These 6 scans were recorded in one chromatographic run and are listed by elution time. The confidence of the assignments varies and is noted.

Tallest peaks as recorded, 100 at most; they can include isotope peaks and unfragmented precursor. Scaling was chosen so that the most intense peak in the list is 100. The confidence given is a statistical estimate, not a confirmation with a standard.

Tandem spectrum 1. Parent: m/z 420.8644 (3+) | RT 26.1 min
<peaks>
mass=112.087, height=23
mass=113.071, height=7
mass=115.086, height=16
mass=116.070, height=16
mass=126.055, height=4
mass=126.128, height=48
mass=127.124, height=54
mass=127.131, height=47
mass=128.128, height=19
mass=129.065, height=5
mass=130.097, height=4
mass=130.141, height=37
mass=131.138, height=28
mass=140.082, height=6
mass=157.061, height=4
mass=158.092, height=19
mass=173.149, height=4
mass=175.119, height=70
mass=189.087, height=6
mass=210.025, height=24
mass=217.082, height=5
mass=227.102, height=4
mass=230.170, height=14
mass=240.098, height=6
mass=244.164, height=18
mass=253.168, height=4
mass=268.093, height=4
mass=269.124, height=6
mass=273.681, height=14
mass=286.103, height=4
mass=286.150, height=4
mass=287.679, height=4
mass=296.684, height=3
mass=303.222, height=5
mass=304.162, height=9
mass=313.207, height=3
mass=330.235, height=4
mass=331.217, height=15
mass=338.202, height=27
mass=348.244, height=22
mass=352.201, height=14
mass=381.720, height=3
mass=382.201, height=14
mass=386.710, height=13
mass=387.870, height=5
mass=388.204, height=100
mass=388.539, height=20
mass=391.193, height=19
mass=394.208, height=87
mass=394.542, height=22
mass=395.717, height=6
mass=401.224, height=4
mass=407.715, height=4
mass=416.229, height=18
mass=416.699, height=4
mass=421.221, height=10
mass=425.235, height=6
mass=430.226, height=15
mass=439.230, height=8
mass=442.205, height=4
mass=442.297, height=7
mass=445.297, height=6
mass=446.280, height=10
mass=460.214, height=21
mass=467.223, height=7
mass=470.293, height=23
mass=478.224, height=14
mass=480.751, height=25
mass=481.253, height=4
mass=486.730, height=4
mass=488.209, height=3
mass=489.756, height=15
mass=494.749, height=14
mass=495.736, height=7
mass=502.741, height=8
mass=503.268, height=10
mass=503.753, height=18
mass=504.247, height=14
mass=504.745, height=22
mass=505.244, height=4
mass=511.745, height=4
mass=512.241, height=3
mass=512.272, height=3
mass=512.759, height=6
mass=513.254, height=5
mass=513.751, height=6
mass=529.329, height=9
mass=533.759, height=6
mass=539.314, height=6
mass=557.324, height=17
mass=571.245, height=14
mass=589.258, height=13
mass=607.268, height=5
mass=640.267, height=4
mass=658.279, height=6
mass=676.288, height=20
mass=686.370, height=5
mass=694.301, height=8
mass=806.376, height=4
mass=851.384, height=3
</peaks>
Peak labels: 175.119 y1; 304.162 y2; 391.193 y3; 331.217 b1; 244.164 b2 2+; 287.679 b3 2+; 352.201 b4 2+; 158.092 y1-NH3; 286.150 y2-H2O; 460.214 y4-H3PO4; 589.258 y5-H3PO4; 676.288 y6-H3PO4; 416.699 y7-H3PO4 2+; 470.293 b2-NH3; 557.324 b3-NH3; 686.370 b4-NH3; 386.710 b5-H3PO4 2+; 430.226 b6-H3PO4 2+; 494.749 b7-H3PO4 2+; 303.222 a1; 388.204 prec-H3PO4 3+; 112.087 imm. R-NH3; 230.170 whole tag; 126.128 reporter ion; 127.124 reporter ion; 127.131 reporter ion; 128.128 reporter ion; 130.141 reporter ion; 131.138 reporter ion; 388.539 prec-H3PO4 3+ isotope
Ranked matches:
* [TMT6plex]-TRSES[Phospho]SER [fair]
* [TMT6plex]-TRS[Phospho]ESSER [speculative]
* [TMT6plex]-TRSESS[Phospho]ER [speculative]
Localization is not certain.

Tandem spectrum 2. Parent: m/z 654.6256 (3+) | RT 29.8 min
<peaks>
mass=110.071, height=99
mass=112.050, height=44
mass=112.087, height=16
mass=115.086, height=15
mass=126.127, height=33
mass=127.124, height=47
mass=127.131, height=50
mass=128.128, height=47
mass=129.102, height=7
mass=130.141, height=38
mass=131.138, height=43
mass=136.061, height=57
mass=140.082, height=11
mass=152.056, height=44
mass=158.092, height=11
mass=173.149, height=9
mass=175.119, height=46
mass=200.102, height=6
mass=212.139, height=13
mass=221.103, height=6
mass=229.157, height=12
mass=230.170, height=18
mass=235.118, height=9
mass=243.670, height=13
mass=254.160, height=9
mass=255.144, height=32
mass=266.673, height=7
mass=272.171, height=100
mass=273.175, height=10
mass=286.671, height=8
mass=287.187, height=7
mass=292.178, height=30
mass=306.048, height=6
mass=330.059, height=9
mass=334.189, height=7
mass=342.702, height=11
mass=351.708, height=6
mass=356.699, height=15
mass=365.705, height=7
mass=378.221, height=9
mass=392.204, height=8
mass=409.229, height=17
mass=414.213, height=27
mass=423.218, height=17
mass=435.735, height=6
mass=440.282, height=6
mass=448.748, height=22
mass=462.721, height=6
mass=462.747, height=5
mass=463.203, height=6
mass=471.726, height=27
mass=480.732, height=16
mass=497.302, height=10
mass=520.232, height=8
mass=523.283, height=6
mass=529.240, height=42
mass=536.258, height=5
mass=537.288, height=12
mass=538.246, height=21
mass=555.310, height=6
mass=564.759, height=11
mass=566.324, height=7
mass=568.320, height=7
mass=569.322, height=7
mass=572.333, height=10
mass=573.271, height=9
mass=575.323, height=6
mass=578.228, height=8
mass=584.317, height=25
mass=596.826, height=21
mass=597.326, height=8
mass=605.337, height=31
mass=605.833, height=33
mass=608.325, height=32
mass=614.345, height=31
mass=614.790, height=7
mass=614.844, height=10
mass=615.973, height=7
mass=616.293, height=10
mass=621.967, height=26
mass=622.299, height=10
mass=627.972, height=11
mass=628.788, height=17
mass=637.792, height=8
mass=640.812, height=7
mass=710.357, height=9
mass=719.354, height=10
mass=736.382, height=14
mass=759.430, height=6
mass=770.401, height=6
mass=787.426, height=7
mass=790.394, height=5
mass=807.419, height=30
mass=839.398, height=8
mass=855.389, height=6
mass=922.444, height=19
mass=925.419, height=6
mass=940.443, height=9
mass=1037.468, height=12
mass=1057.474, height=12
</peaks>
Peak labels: 175.119 y1; 272.171 y2; 409.229 y3; 537.288 y4; 608.325 y5; 736.382 y6; 807.419 y7; 922.444 y8; 1037.468 y9; 229.157 b2 2+; 463.203 b6 2+; 578.228 b8 2+; 158.092 y1-NH3; 254.160 y2-H2O; 255.144 y2-NH3; 392.204 y3-NH3; 719.354 y6-NH3; 790.394 y7-NH3; 440.282 b2-NH3; 497.302 b3-NH3; 292.178 b4-H3PO4 2+; 356.699 b5-H3PO4 2+; 414.213 b6-H3PO4 2+; 471.726 b7-H3PO4 2+; 1057.474 b8-H3PO4; 529.240 b8-H3PO4 2+; 564.759 b9-H3PO4 2+; 628.788 b10-H3PO4 2+; 621.967 prec-H3PO4 3+; 200.102 internal AQ; 235.118 internal HP; 110.071 imm. H; 112.087 imm. R-NH3; 230.170 whole tag; 126.127 reporter ion; 127.124 reporter ion; 127.131 reporter ion; 128.128 reporter ion; 130.141 reporter ion; 131.138 reporter ion; 273.175 y2 isotope; 622.299 prec-H3PO4 3+ isotope
Ranked matches:
* [TMT6plex]-ARGS[Phospho]EDDDAQAQHPR [firm]

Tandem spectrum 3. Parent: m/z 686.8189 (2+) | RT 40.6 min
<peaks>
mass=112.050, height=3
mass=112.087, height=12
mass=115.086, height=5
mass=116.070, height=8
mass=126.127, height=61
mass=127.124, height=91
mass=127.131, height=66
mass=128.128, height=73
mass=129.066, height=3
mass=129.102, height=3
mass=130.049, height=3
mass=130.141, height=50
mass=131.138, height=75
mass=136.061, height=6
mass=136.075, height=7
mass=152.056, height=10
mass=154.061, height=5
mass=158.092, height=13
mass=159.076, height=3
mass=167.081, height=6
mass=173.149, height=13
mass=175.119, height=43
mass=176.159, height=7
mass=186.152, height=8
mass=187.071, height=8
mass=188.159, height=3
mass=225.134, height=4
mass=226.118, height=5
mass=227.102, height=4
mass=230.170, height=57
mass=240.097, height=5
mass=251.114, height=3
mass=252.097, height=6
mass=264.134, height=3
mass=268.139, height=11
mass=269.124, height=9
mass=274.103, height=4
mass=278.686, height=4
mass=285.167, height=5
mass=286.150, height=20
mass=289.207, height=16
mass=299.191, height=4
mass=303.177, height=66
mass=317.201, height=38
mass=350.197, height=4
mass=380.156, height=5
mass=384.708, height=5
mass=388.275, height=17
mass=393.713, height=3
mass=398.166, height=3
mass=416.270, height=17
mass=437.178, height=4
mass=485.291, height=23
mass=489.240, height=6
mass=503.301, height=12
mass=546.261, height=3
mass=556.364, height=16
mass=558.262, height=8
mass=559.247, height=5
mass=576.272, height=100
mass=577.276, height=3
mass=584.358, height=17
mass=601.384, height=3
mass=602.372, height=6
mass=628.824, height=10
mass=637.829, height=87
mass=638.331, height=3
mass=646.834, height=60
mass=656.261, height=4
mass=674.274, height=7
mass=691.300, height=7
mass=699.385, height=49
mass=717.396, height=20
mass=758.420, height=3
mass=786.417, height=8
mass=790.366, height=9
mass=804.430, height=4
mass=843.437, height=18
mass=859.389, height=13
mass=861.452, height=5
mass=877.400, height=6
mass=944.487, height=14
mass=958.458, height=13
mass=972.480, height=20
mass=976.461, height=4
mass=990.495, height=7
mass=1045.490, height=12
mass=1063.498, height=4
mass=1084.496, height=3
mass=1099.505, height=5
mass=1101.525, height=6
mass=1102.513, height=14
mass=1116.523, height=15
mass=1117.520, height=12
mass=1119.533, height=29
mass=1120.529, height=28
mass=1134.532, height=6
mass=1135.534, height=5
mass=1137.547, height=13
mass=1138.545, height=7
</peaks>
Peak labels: 175.119 y1; 303.177 y2; 489.240 y4; 576.272 y5; 691.300 y6; 790.366 y7; 317.201 b1; 416.270 b2; 158.092 y1-NH3; 285.167 y2-H2O; 286.150 y2-NH3; 558.262 y5-H2O; 559.247 y5-NH3; 674.274 y6-NH3; 859.389 y8-H3PO4; 958.458 y9-H3PO4; 485.291 b3-H3PO4; 584.358 b4-H3PO4; 699.385 b5-H3PO4; 786.417 b6-H3PO4; 843.437 b7-H3PO4; 972.480 b8-H3PO4; 289.207 a1; 388.275 a2; 637.829 prec-H3PO4 2+; 159.076 internal GE-CO; 187.071 internal GE; 274.103 internal SGE; 112.087 imm. R-NH3; 230.170 whole tag; 126.127 reporter ion; 127.124 reporter ion; 127.131 reporter ion; 128.128 reporter ion; 130.141 reporter ion; 131.138 reporter ion; 577.276 y5 isotope; 638.331 prec-H3PO4 2+ isotope
Ranked matches:
* [TMT6plex]-SVS[Phospho]VDSGEQR [firm]

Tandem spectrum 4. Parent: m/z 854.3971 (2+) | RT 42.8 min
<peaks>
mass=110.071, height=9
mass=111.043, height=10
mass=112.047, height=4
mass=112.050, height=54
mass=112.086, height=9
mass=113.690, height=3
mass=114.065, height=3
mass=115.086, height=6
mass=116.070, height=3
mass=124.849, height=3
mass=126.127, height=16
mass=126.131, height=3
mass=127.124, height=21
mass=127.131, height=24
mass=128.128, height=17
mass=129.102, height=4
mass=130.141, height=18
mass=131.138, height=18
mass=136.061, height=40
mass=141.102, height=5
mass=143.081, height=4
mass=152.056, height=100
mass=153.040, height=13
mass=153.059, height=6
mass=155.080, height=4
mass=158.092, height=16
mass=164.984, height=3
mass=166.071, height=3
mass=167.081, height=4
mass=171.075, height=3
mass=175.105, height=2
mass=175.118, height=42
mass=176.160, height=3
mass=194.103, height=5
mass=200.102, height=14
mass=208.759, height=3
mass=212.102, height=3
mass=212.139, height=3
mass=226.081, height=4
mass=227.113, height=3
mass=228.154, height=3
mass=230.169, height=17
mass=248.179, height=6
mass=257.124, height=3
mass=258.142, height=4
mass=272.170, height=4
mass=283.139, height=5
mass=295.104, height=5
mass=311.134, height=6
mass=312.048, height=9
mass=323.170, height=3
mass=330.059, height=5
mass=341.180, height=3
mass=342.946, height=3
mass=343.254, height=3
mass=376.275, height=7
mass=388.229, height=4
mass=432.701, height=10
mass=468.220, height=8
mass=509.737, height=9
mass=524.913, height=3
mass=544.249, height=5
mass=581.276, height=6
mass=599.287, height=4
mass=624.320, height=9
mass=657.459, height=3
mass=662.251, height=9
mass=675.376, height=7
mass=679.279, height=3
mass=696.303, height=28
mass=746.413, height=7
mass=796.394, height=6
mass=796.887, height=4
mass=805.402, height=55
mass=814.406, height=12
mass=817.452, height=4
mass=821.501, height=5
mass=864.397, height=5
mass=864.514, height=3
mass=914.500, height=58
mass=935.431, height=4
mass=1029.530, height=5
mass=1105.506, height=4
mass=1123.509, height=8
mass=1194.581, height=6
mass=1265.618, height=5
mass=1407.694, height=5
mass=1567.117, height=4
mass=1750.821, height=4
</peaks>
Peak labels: 175.118 y1; 388.229 y4; 675.376 y7; 746.413 y8; 817.452 y9; 914.500 y10; 1029.530 y11; 696.303 b13 2+; 158.092 y1-NH3; 311.134 b3-H3PO4; 581.276 b5-H3PO4; 864.397 b8-H3PO4; 432.701 b8-H3PO4 2+; 935.431 b9-H3PO4; 468.220 b9-H3PO4 2+; 1123.509 b11-H3PO4; 805.402 prec-H3PO4 2+; 258.142 internal SVA; 341.180 internal PAAT; 112.086 imm. R-NH3; 126.127 reporter ion; 126.131 reporter ion; 127.124 reporter ion; 127.131 reporter ion; 128.128 reporter ion; 130.141 reporter ion; 131.138 reporter ion
Ranked matches:
* [Acetyl]-AS[Phospho]QNRDPAATSVAAAR [firm]

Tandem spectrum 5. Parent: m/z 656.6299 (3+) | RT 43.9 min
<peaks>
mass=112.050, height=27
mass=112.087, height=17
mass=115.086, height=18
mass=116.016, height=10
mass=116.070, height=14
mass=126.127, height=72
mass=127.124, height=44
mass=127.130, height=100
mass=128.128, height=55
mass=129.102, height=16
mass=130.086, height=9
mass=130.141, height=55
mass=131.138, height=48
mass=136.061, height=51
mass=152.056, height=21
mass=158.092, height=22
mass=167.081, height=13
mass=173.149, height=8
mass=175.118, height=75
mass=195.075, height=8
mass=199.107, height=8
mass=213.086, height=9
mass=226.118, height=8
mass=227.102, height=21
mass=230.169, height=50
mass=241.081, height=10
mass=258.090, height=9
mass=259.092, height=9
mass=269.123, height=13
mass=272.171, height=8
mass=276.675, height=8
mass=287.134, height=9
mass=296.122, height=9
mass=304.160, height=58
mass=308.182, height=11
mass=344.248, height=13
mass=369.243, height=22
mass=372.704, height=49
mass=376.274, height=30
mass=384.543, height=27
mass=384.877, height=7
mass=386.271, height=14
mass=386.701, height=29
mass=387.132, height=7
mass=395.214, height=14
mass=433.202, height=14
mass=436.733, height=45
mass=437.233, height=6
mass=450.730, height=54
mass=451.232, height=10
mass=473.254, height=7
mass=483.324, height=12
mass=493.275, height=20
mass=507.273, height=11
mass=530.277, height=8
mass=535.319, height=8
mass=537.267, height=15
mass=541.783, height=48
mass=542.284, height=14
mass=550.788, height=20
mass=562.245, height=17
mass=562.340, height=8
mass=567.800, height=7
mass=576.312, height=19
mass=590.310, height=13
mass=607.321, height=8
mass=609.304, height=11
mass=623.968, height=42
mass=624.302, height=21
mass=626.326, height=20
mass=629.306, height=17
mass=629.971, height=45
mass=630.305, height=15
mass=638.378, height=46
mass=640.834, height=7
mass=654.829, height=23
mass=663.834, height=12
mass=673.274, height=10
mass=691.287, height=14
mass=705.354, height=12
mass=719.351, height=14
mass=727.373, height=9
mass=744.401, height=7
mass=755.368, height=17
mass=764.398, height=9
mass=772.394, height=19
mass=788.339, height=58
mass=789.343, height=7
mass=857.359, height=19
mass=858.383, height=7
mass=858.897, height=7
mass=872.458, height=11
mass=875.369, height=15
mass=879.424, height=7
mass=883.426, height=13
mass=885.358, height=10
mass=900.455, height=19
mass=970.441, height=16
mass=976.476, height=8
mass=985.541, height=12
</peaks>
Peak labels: 175.118 y1; 304.160 y2; 433.202 y3; 562.245 y4; 691.287 y5; 788.339 y6; 386.271 b1; 483.324 b2; 772.394 b4; 386.701 b4 2+; 900.455 b5; 450.730 b5 2+; 507.273 b6 2+; 158.092 y1-NH3; 287.134 y2-NH3; 673.274 y5-H2O; 857.359 y7-H3PO4; 970.441 y8-H3PO4; 626.326 b3-NH3; 755.368 b4-NH3; 883.426 b5-NH3; 541.783 b7-H3PO4 2+; 590.310 b8-H3PO4 2+; 654.829 b9-H3PO4 2+; 719.351 b10-H3PO4 2+; 744.401 a4; 872.458 a5; 623.968 prec-H3PO4 3+; 387.132 internal PC[Carbamidomethyl]E; 112.087 imm. R-NH3; 230.169 whole tag; 126.127 reporter ion; 127.124 reporter ion; 127.130 reporter ion; 128.128 reporter ion; 130.141 reporter ion; 131.138 reporter ion; 451.232 b5 2+ isotope; 542.284 b7-H3PO4 2+ isotope; 624.302 prec-H3PO4 3+ isotope; 789.343 y6 isotope
Ranked matches:
* [TMT6plex]-RPC[Carbamidomethyl]EQIS[Phospho]PEEEER [firm]

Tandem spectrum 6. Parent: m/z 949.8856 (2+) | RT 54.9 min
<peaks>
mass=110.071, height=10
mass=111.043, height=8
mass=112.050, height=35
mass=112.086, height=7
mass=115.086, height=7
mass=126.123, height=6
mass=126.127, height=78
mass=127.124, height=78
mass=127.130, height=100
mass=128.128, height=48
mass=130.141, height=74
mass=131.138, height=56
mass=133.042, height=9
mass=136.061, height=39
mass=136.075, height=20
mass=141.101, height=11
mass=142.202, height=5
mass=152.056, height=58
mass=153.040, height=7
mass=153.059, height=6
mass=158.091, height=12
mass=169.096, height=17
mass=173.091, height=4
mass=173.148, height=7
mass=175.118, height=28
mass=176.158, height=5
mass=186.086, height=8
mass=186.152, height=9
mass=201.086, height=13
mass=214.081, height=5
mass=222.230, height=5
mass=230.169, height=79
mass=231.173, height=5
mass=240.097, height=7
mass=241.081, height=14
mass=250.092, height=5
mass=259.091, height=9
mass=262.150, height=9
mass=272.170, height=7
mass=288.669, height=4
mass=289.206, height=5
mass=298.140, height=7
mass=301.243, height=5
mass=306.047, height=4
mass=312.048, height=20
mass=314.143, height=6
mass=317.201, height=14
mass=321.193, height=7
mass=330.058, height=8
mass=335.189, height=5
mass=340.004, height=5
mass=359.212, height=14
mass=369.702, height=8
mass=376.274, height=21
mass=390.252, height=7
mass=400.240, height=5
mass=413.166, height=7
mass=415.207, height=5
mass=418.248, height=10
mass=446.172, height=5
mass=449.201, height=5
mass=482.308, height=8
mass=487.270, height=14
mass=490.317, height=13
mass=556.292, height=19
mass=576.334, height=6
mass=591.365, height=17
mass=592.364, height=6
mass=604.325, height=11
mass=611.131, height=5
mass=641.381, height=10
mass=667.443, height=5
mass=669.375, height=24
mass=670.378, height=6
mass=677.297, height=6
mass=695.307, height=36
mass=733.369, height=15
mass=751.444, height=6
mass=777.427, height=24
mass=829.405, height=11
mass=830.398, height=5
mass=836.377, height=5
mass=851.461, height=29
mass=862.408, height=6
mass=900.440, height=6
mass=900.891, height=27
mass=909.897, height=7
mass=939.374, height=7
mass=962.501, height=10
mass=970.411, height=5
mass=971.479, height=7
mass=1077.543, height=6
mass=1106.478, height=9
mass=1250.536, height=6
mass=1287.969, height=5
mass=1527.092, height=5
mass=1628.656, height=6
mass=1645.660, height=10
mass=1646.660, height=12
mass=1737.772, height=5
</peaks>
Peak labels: 175.118 y1; 262.150 y2; 317.201 b1; 418.248 b2; 604.325 b3; 733.369 b4; 862.408 b5; 1106.478 b7; 1250.536 b9; 158.091 y1-NH3; 695.307 y7-H3PO4; 939.374 y9-H3PO4; 400.240 b2-H2O; 289.206 a1; 390.252 a2; 576.334 a3; 900.891 prec-H3PO4 2+; 112.086 imm. R-NH3; 136.075 imm. Y; 230.169 whole tag; 126.123 reporter ion; 126.127 reporter ion; 127.124 reporter ion; 127.130 reporter ion; 128.128 reporter ion; 130.141 reporter ion; 131.138 reporter ion; 231.173 whole tag isotope
Ranked matches:
* [TMT6plex]-STWEEEDSGYGS[Phospho]SR [fair]
* [TMT6plex]-STWEEEDS[Phospho]GYGSSR [speculative]
* [TMT6plex]-STWEEEDSGYGSS[Phospho]R [speculative]
Localization is not certain.

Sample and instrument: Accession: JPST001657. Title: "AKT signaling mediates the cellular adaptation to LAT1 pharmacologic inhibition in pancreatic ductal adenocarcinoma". The sample analysed here came from Homo sapiens. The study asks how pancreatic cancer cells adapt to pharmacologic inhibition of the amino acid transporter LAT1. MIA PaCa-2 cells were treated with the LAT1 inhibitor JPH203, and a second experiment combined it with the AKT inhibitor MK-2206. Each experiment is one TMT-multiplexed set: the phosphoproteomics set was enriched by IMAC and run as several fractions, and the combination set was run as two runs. The protease here was trypsin. Instrument | Q Exactive.